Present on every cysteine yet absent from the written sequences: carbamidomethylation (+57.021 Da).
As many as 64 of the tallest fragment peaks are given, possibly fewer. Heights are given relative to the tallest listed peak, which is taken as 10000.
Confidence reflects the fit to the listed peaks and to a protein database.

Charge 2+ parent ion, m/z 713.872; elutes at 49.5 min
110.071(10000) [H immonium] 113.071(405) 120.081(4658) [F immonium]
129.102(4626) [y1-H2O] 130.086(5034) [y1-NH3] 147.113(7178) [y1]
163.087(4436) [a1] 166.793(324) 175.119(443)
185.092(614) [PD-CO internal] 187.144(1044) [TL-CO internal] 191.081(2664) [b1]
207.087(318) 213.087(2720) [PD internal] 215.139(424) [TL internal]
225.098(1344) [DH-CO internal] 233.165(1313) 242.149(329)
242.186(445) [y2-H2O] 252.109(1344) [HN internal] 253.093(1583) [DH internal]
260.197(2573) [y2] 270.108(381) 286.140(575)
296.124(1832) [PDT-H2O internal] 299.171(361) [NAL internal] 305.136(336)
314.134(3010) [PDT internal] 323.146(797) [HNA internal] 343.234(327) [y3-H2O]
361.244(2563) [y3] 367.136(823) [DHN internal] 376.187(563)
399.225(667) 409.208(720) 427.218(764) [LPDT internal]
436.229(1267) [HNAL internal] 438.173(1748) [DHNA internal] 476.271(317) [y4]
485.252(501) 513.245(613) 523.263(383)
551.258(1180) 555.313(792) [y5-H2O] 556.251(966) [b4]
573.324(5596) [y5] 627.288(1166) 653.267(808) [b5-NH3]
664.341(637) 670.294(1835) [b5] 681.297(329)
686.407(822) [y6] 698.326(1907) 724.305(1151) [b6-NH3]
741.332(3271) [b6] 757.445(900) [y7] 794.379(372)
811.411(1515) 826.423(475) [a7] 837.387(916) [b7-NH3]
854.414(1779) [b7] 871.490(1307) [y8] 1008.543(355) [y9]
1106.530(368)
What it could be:
1. [Carbamyl]-FLDHNALPDTLK, probability 99%
Monoisotopic mass: 1425.7252 Da | Neutral mass: 1425.729 Da

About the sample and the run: Organism of origin: Homo sapiens. The fragments were produced by HCD.